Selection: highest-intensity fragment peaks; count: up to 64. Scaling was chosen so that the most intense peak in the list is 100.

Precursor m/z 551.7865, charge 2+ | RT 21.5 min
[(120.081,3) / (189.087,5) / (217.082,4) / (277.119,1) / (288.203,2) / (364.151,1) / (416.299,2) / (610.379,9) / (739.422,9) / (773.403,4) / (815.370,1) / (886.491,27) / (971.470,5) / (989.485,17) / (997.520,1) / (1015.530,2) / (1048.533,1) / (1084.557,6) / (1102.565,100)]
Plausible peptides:
  SEFEGHKRI 0.99
Precursor mass error: +1.6 ppm
Matched intensity: 86%
Bond coverage: 7 of 8
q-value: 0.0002
Protein: Microtubule organization protein AKNA (AKNA, Q7Z591)
Location: 1024-1032
Protein's organism: Homo sapiens
Observed mass: 1101.558 Da
Order taken from the database: G5-H6
Fragment assignments: 1102.565: prec, 886.491: y7, 610.379: y5, 739.422: y6, 971.470: b8, 189.087: a2, 217.082: b2, 120.081: immonium F, 1015.530: y8, 416.299: y3, 288.203: y2, 364.151: b3, 815.370: b7, 997.520: y8-H2O

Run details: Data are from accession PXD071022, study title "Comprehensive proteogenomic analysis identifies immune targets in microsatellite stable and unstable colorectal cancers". The sample originates from Homo sapiens. Recorded for this sample: material: primary tumor tissue (large intestine); clinical group: mucinous adenocarcinoma; extract: HLA class I peptides (W6/32 immunoprecipitation). No enzymatic digestion preceded the measurement of these peptides. Instrument of acquisition: Orbitrap Ascend.